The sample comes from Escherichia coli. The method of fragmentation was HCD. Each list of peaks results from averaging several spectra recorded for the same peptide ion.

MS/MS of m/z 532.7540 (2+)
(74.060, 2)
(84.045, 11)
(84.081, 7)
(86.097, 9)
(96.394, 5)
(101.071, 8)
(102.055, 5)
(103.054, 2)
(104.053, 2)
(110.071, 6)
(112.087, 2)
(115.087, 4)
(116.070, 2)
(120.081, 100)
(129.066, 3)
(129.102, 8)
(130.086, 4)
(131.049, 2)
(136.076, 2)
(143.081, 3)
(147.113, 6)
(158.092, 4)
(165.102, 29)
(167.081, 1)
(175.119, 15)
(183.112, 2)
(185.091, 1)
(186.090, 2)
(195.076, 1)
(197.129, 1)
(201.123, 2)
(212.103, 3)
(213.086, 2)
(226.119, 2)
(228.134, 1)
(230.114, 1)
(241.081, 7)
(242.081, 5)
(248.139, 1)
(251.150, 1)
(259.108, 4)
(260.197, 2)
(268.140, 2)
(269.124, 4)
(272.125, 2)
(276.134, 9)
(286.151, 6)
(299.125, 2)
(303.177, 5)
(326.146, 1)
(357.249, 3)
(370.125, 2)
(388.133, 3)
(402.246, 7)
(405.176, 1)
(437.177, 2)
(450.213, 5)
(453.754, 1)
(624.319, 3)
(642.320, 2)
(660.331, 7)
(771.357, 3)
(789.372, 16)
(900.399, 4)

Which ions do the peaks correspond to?
175.119 y1 +R; 303.177 y2 +Q; 402.246 y3 +V; 660.331 y5 +EE; 789.372 y6 +D(me); 276.134 b2 +FQ; 405.176 b3 +D(me); 158.092 y1-NH3; 286.151 y2-NH3; 642.320 y5-H2O; 771.357 y6-H2O; 900.399 y7-NH3; 450.213 y7-H2O++; 259.108 b2-NH3; 248.139 a2; 228.134 internal VQ; 370.125 internal D(me)EE-H2O; 388.133 internal D(me)EE; 84.045 immonium E-H2O; 101.071 immonium Q; 102.055 immonium E; 112.087 immonium R-NH3; 120.081 immonium F

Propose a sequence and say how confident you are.
- FQD(me)EEVQR, probability 0.99

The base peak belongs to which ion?
m/z 120.081 is assigned as immonium F, that is, the immonium ion of phenylalanine.

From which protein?
Chaperone protein DnaK (dnaK, P0A6Y8), residues 77 to 84.